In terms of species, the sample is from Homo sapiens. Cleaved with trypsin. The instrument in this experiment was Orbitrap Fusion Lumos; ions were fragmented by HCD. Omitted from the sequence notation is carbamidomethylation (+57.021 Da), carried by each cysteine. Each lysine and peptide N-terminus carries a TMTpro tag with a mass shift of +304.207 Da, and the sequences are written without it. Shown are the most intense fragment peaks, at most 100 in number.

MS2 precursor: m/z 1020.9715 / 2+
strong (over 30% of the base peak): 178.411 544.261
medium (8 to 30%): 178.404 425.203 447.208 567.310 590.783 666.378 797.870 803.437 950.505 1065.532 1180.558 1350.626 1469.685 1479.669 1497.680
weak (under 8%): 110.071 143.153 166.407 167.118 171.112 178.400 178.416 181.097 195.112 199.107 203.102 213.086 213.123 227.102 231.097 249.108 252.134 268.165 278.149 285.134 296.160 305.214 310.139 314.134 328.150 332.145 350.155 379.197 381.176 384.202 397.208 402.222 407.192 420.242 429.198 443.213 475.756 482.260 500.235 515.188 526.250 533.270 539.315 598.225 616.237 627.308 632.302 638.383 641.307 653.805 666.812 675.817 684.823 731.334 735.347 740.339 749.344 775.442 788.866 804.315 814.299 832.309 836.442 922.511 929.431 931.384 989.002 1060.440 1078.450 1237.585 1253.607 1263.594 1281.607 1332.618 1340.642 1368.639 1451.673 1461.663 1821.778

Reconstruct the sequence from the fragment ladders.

The precursor's neutral mass is 2039.928 Da, given m/z 1020.9715 and charge 2+.

y series from the C-terminal end, starting value H2O + H+ (19.018):
y2 249.108: +230.090 = perhaps E + T, or M + V (order unknown)
y3 350.155: +101.047 = T
y4 447.208: +97.053 = P
y5 544.261: +97.053 = P
Final y -> MH+: 1496.67 = a gap, left open

b series read N-terminus first; origin at a proton (1.007):
b1 420.242: +419.235 = D with the terminal +304.21
b2 567.310: +147.068 = F
b3 666.378: +99.068 = V
b4 803.437: +137.059 = H
b5 950.505: +147.068 = F
b6 1065.532: +115.027 = D
b7 1180.558: +115.026 = D
b8 1281.607: +101.049 = T
b9 1368.639: +87.032 = S
b10 1497.680: +129.041 = E

Combined: DFVHFDDTSEPPT[230.090 Da]. These steps give only the mass of each gap.

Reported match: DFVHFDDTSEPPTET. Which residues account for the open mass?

The gap of 230.090 is ET, calculated 230.090.
Its calculated mass is 2039.928 Da, and the precursor gives 2039.928.

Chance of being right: 0.99
Fragment ions: imm H at 110.07; int. PP-CO at 167.12; int. PT-CO at 171.11; int. PT-H2O at 181.10; int. PP at 195.11; int. PT at 199.11; int. EP at 227.10; y2-H2O at 231.10; y2 at 249.11; int. PPT-H2O at 278.15; int. HF at 285.13; int. PPT at 296.16; intact tag at 305.21; int. PTE-H2O at 310.14; int. SEP at 314.13; int. PTE at 328.15; y3-H2O at 332.15; y3 at 350.16; int. FVH at 384.20; b1 at 420.24; int. EPPT at 425.20; y4-H2O at 429.20; y4 at 447.21; int. HFDD at 515.19; y5-H2O at 526.25; a2 at 539.32; y5 at 544.26; b2 at 567.31; b7^2 at 590.78; b8-H2O^2 at 632.30; a3 at 638.38; b8^2 at 641.31; b3 at 666.38; b9-H2O^2 at 675.82; b9^2 at 684.82; b10-H2O^2 at 740.34; b10^2 at 749.34; a4 at 775.44; b11-H2O^2 at 788.87; b11^2 at 797.87; b4 at 803.44; a5 at 922.51; b5 at 950.51; b6 at 1065.53; b7 at 1180.56; a8 at 1253.61; b8-H2O at 1263.59; b8 at 1281.61; a9 at 1340.64; b9-H2O at 1350.63; b9 at 1368.64; a10 at 1469.69; b10-H2O at 1479.67; b10 at 1497.68